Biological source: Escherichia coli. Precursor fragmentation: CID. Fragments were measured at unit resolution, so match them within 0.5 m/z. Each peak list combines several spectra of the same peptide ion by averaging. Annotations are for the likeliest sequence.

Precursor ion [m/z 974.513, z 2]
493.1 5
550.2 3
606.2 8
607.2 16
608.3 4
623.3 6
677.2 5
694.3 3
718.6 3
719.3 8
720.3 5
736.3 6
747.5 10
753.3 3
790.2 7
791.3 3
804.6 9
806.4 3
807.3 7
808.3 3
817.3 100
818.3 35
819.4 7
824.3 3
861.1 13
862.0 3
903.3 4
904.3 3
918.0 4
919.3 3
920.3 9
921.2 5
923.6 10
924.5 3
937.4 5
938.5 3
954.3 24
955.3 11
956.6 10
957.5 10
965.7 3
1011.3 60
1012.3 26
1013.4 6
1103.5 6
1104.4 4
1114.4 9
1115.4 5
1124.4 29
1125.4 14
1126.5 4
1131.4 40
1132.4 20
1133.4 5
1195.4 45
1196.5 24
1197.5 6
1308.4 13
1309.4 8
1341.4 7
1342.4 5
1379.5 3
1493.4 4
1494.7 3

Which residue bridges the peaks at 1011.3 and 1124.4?
The peaks are 113.1 apart, matching leucine or isoleucine (L/I) with residue mass 113.1.

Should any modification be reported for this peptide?
Yes. Mods: carbamidomethylation on C16.

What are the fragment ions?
[(550.2, "y5"), (607.2, "y6"), (608.3, "y6 iso1"), (623.3, "b7-NH3"), (736.3, "b8-NH3"), (747.5, "y16^2"), (753.3, "b8"), (804.6, "y17^2"), (806.4, "b9-H2O"), (807.3, "b9-NH3"), (808.3, "b9-NH3 iso1"), (817.3, "y8"), (818.3, "y8 iso1"), (824.3, "b9"), (861.1, "y18^2"), (918.0, "y19^2"), (919.3, "b10-H2O"), (920.3, "b10-NH3"), (921.2, "b10-NH3 iso1"), (937.4, "b10"), (938.5, "b10 iso1"), (954.3, "y9"), (955.3, "y9 iso1"), (1011.3, "y10"), (1012.3, "y10 iso1"), (1103.5, "a12"), (1114.4, "b12-NH3"), (1115.4, "b12-NH3 iso1"), (1124.4, "y11"), (1125.4, "y11 iso1"), (1131.4, "b12"), (1132.4, "b12 iso1"), (1195.4, "y12"), (1196.5, "y12 iso1"), (1308.4, "y13"), (1309.4, "y13 iso1"), (1379.5, "y14")]

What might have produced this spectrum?
INLNGGAIALGHPLGC[Carbamidomethyl]SGAR
Posterior probability: 99%

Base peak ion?
m/z 817.3 is due to y8, that is, the last 8 residues (PLGCSGAR), charge 1+.

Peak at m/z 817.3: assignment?
m/z 817.3, ion y8, the last 8 residues (PLGCSGAR), charge 1+.